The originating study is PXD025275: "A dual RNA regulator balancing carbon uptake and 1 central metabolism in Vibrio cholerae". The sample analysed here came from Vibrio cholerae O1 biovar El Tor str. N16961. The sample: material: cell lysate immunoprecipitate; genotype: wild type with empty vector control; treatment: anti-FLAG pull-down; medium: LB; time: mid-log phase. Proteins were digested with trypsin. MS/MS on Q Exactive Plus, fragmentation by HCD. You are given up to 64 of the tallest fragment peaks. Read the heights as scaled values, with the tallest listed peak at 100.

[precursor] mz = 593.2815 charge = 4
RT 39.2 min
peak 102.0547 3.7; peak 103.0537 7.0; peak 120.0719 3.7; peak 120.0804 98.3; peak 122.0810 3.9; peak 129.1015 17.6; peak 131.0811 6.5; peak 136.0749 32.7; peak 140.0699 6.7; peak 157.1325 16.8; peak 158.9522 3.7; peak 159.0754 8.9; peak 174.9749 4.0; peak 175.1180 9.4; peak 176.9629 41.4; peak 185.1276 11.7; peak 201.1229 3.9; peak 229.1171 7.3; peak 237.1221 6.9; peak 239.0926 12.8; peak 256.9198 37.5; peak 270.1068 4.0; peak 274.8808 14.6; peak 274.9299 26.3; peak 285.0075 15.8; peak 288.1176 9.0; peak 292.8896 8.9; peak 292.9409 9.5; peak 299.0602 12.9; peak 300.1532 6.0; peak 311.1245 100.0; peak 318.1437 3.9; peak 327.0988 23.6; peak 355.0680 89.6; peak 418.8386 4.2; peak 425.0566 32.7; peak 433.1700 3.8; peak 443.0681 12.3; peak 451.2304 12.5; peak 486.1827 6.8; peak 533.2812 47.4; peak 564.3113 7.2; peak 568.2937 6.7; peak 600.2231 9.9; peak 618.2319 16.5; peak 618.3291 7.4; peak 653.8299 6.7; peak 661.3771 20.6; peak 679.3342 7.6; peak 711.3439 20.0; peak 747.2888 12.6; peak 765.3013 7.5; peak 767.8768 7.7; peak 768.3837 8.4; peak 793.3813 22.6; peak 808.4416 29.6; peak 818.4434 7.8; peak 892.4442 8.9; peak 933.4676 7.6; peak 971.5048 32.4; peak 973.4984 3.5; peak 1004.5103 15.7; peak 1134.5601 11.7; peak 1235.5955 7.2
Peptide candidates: {"ETSADNFAIDATYYFKPNFR": "confident, 99%"}
Molecular formula: C109H152N26O34
Precursor mass error: +0.2 ppm
Explained intensity: 37%
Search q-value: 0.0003
Source protein: Outer membrane protein U (ompU, P0C6Q6)
Residues: 290-309
Protein's organism: Vibrio cholerae
Marked peaks: a1 102.0547 | imm(F) 120.0804 | imm(Y) 136.0749 | y1 175.1180 | int(DAT-H2O) 270.1068 | int(DAT) 288.1176 | int(AID) 300.1532 | b5-H2O 486.1827 | y4 533.2812 | b6-H2O 600.2231 | b6 618.2319 | y10^2 653.8299 | y5 661.3771 | y11^2 711.3439 | b7-H2O 747.2888 | b7 765.3013 | y12^2 767.8768 | y12^2 iso1 768.3837 | y6 808.4416 | y7 971.5048 | y8 1134.5601